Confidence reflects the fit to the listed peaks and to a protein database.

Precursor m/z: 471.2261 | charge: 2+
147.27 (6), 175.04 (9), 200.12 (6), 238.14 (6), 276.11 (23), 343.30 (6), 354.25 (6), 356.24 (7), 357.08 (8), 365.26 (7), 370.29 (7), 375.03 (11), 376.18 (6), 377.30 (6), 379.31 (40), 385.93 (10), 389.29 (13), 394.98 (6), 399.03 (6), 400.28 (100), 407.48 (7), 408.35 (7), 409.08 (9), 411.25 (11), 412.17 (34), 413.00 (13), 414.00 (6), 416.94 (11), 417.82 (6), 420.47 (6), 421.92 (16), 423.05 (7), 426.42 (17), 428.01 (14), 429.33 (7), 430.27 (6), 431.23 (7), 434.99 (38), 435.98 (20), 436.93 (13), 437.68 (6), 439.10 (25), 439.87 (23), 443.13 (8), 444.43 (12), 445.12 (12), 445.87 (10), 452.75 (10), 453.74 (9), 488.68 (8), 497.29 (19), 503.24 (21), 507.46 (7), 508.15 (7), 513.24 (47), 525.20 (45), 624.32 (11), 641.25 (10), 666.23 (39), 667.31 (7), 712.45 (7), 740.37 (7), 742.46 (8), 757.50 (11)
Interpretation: M(+15.99)QYNLTR
Confidence: 90%
Also possible: none
Calculated monoisotopic mass: 940.4437 Da
Precursor error: -6.4 ppm
Bonds covered: 3 of 6
Neutral mass: 940.438 Da
Stretches of unproven order: M1-Y3, L5-T6
Assigned peaks: y1 (175.04); y2 or b2 (276.11); y3 (389.29); a3 (411.25); b3 (439.10); y4 (503.24); y5 or b5 (666.23)

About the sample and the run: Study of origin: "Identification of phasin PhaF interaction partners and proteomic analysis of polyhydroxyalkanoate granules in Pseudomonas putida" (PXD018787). The biological source of the sample is Pseudomonas putida KT2440. Sample conditions: strain: KT2440; material: PHA granules; medium: M63 nitrogen-limited minimal medium with 15 mM sodium octanoate; time: 24 hours; extract: glycerol gradient granule isolation. Proteolytic enzyme: trypsin. The measurements used LTQ Orbitrap Velos as the mass spectrometer and CID for fragmentation. Fragment tolerance: 0.5 m/z.